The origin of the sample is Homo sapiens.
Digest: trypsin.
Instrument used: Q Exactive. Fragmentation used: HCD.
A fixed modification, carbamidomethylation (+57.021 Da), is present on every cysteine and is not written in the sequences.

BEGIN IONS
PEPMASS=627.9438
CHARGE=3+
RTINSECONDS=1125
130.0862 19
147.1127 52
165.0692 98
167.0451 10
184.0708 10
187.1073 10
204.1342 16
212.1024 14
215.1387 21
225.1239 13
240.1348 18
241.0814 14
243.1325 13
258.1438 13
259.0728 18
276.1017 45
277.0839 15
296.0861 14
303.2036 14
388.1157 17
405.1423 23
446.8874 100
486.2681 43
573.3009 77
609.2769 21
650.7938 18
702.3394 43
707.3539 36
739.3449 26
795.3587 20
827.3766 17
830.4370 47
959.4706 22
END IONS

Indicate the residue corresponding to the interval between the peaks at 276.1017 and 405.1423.
With a residue mass of 129.0426, glutamate (E) matches the gap of 129.0406.

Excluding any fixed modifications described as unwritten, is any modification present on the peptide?
Yes. The peptide carries the following: oxidation on M1 and oxidation on M7.

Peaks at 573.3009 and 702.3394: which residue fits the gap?
Taking the difference yields 129.0385, in agreement with glutamate (E), residue mass 129.0426.

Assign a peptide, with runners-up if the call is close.
1. M[+15.9949]QEIEEM[+15.9949]EKESGPGQK (confidence 99%)

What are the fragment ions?
147.11 = y1 +K; 486.27 = y5; 573.30 = y6 +S; 702.34 = y7 +E; 830.44 = y8 +K; 959.47 = y9 +E; 739.34 = y13^2; 276.10 = b2 +M[+15.9949]Q; 405.14 = b3 +E; 130.09 = y1-NH3; 258.14 = y2-NH3; 609.28 = y11-H2O^2; 795.36 = y14-NH3^2; 212.10 = b2-CH4SO; 259.07 = b2-NH3; 388.12 = b3-NH3; 215.14 = int EI-CO; 225.12 = int EI-H2O; 243.13 = int EI; 277.08 = int EM[+15.9949]

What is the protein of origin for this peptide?
SRSF protein kinase 1 (SRPK1, Q96SB4), residues 286 to 301.

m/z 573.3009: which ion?
m/z 573.3009 is due to y6, that is, the last 6 residues (SGPGQK), charge 1+.

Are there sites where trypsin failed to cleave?
1, on the C-terminal side of K9.